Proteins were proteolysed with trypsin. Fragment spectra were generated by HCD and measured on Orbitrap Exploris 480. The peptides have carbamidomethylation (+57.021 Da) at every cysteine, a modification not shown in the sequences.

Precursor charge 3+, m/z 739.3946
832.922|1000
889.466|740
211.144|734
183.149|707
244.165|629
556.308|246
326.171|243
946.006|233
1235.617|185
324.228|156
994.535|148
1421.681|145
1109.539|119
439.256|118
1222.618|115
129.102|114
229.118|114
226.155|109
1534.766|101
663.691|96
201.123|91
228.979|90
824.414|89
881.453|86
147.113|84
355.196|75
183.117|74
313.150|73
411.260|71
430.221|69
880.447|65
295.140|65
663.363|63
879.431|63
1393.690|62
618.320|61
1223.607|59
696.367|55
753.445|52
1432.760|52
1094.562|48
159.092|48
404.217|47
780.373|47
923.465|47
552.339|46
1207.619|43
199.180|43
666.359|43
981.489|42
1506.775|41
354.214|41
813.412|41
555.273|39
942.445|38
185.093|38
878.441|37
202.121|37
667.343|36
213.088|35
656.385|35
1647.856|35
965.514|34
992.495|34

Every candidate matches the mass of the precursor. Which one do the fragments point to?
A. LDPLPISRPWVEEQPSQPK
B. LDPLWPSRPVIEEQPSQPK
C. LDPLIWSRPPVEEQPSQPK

C fits best.

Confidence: 0.99
Interpreted peaks:
129.102	y1-H2O
147.113	y1
159.092	immonium W
183.149	internal-PL-CO
185.093	internal-PS
201.123	a2
211.144	internal-PL
213.088	internal-DP
226.155	y2-H2O
229.118	b2
244.165	y2
295.140	internal-QPS-H2O
313.150	internal-QPS
324.228	internal-PLI
326.171	b3
354.214	y3-H2O
355.196	y3-NH3
411.260	a4
430.221	internal-WSR
439.256	b4
552.339	b5
556.308	y5
618.320	y11^2
666.359	y6-H2O
667.343	y6-NH3
696.367	y12^2
753.445	internal-PLIWSR
813.412	y7
824.414	y14-NH3^2
832.922	y14^2
889.466	y15^2
942.445	y8
946.006	y16^2
994.535	y17^2
1235.617	y11